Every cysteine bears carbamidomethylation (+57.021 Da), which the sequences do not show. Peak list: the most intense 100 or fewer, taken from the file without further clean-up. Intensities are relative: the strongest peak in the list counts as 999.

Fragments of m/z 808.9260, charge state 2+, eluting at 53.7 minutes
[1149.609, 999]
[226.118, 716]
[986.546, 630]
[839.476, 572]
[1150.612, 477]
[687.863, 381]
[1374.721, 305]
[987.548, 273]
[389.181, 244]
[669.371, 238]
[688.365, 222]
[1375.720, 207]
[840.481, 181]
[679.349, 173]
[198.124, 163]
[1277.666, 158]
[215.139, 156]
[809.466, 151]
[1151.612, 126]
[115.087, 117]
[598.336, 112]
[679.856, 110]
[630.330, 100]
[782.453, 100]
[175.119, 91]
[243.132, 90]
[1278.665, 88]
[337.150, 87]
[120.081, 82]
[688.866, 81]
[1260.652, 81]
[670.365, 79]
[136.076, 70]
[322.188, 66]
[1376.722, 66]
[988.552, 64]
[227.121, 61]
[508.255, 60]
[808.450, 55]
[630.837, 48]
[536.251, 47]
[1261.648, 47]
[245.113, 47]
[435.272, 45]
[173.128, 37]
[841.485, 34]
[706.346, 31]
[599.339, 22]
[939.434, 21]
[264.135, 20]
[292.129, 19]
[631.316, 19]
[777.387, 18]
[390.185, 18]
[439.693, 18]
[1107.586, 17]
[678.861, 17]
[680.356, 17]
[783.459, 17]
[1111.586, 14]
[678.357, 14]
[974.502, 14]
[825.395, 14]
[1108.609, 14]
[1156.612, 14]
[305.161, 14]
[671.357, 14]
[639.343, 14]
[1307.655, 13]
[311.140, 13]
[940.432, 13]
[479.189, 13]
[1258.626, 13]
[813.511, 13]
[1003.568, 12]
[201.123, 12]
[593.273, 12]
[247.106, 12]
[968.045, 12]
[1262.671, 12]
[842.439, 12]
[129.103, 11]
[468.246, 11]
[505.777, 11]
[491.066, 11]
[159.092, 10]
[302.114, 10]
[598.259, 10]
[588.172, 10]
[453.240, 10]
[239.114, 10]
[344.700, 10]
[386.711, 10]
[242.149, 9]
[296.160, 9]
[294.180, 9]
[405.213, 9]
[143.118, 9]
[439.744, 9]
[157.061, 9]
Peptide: IEPQYFGLAYLFR
Confidence in the match: very strong, 99%
Modified residues: none | Molecular formula: C80H113N17O19 | Protein: Leucine-rich PPR motif-containing protein, mitochondrial (LRPPRC, P42704) | Protein positions: 1211-1223 | Precursor neutral mass: 1615.837 Da
Labelled peaks: 175.119: y1, 322.188: y2, 435.272: y3, 598.336: y4, 669.371: y5, 782.453: y6, 839.476: y7, 986.546: y8, 1149.609: y9, 1277.666: y10, 639.343: y10^2, 1374.721: y11, 687.863: y11^2, 243.132: b2, 468.246: b4, 305.161: y2-NH3, 1260.652: y10-NH3, 679.349: y11-NH3^2, 215.139: a2, 198.124: int(PQ-CO), 226.118: int(PQ), 242.149: int(GLA), 264.135: int(QY-CO), 292.129: int(QY), 311.140: int(YF), 389.181: int(PQY), 405.213: int(GLAY), 536.251: int(PQYF), 593.273: int(PQYFG), 120.081: imm(F), 136.076: imm(Y), 227.121: int(PQ) 13C, 390.185: int(PQY) 13C, 599.339: y4 13C, 679.856: y11-NH3^2 13C, 680.356: y11-NH3^2 13C2, 688.365: y11^2 13C, 688.866: y11^2 13C2, 783.459: y6 13C, 840.481: y7 13C, 841.485: y7 13C2, 987.548: y8 13C, 988.552: y8 13C2, 1150.612: y9 13C, 1151.612: y9 13C2, 1261.648: y10-NH3 13C, 1278.665: y10 13C, 1375.720: y11 13C, 1376.722: y11 13C2

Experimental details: The sample analysed here came from Homo sapiens. Experimental condition: run type: fraction series; strain: MHCC97H; material: cells; health: hepatocellular carcinoma; method: Q Exactive, data-dependent LC-MS/MS; fraction: fraction 20. Fragmentation used: HCD.